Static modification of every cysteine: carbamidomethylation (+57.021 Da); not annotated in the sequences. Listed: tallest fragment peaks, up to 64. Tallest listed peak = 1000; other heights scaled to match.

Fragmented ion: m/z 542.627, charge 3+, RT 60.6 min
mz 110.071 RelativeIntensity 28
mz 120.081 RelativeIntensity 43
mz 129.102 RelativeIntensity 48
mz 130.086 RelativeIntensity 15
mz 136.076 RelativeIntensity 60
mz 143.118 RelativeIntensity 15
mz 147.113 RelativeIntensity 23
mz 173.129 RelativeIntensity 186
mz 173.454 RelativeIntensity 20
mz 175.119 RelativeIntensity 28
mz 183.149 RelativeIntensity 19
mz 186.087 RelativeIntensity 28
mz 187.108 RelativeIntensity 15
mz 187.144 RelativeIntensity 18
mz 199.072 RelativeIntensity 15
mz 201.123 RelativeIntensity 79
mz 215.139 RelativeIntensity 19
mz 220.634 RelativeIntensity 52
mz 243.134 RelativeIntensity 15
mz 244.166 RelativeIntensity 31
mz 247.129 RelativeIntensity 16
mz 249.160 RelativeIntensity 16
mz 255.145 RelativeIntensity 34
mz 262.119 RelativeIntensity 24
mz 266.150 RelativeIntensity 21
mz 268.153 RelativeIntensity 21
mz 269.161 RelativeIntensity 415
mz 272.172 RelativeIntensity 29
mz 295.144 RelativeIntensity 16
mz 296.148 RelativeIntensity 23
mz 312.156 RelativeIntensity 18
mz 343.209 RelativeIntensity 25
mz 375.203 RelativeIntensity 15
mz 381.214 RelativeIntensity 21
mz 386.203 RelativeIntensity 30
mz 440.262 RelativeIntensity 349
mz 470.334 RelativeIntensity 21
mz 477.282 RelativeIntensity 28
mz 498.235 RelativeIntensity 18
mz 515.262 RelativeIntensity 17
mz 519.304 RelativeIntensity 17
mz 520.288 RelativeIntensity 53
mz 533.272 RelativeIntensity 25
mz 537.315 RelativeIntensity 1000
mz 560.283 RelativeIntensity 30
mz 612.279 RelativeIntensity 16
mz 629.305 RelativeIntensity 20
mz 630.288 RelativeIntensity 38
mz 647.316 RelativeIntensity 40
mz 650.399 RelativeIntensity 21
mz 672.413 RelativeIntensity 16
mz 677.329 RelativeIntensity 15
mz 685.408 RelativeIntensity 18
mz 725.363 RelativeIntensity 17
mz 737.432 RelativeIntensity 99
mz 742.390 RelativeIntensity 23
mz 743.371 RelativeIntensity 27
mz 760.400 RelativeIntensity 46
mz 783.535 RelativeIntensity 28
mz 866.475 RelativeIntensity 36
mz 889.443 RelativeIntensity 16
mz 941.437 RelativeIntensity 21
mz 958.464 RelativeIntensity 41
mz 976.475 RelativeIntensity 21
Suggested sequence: SLGQFNLESIPPAPR, probability 99%
Chemical formula: C73H116N20O22
Intensity explained: 81%
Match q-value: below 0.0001
Order not shown by the fragments: S1-L2, G3-Q4
Fragment annotation: 537.32: y5 | 269.16: y5²⁺ | 440.26: y4 | 173.13: a2 | 737.43: y7 | 201.12: b2 | 520.29: y5-NH3 | 220.63: y4²⁺ | 760.40: b7 | 120.08: imm F | 958.46: b9-H2O | 647.32: b6 | 630.29: b6-NH3 | 866.48: y8 | 255.15: y2-NH3 | 386.20: b4 | 272.17: y2 | 175.12: y1 | 186.09: int. GQ | 743.37: b7-NH3 | 533.27: b5 | 343.21: y3 | 262.12: int. FN | 742.39: b7-H2O | 650.40: y6 | 266.15: int. PPA | 976.48: b9 | 629.31: b6-H2O | 215.14: int. LE-CO | 515.26: b5-H2O | 889.44: b8 | 375.20: int. FNL | 243.13: int. LE

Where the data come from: Organisms in this study: Sulfurospirillum multivorans and Sulfurospirillum cavolei NBRC 109482. Experimental condition: material: cells; extract: crude extract, short SDS gel cleanup. The sample was digested using trypsin. Instrument used: Orbitrap Fusion. Fragmentation used: HCD.